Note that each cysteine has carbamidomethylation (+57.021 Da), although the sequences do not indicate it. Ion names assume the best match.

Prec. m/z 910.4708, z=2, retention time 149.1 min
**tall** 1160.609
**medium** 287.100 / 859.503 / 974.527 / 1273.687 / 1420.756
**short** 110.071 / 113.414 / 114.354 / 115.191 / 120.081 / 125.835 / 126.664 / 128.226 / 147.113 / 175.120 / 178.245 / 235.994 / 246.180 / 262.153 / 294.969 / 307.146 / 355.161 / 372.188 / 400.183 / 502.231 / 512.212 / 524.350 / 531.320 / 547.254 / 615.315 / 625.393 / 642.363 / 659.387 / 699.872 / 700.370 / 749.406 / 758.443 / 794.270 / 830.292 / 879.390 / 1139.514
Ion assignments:
y1 +R	175.120
y5	531.320
y6 +Q	659.387
y7 +V	758.443
y8 +T	859.503
y9 +D	974.527
y10 +W	1160.609
y11 +I	1273.687
y12 +F	1420.756
b3 +DGN	287.100
b4 +I	400.183
b5 +F	547.254
y6-NH3	642.363
a4	372.188
internal WDTV	502.231
Imm-F	120.081
Sequence: DGNIFIWDTVQGTVVR
Conf.: 0.99
Formula: C82H126N22O25; Explained intensity: 68%; Backbone bonds with an ion: 10 of 15; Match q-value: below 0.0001; Organism: Caenorhabditis elegans; Stretches of unproven order: D1-N3, G12-V15

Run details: This sample is of Caenorhabditis elegans origin. Experimental condition: material: whole body; genotype: wild type; treatment: Escherichia coli OP50 (control); time: 12 h post L4 (young adult); medium: peptone-free medium plates. Enzyme: trypsin. Instrument and fragmentation method: Orbitrap Fusion Lumos, HCD.